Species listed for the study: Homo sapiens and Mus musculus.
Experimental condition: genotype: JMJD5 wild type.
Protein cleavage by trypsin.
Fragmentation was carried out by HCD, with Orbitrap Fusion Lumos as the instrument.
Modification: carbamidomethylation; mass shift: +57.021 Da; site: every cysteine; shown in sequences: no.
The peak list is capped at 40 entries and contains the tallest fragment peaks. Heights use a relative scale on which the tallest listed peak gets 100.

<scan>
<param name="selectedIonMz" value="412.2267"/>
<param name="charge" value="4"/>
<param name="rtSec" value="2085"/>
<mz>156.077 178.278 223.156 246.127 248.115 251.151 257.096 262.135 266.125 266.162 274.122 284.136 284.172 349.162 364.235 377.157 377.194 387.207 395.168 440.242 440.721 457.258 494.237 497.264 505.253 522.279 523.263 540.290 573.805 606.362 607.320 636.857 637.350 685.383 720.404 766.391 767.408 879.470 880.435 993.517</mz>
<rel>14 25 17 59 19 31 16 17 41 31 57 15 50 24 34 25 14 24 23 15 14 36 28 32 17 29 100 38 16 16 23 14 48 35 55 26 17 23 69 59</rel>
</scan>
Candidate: LCLIHIENIQGAHK
Probability correct: 99%
Not ruled out: n/a
PTMs: only the fixed ones
Chemical formula: C72H120N22O20S
Bonds covered: 8 of 13
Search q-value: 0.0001
Neutral mass: 1644.878 Da
What each peak is: int IH-CO at 223.156, a2 at 246.127, int IH at 251.151, y5-NH3^2 at 262.135, int GAH at 266.125, y2-H2O at 266.162, b2 at 274.122, y2 at 284.172, int LIH at 364.235, b3 at 387.207, b7^2 at 440.242, int HIEN at 494.237, b8^2 at 497.264, y5-NH3 at 523.263, y5 at 540.290, y10^2 at 573.805, b5 at 637.350, b7 at 879.470, b8 at 993.517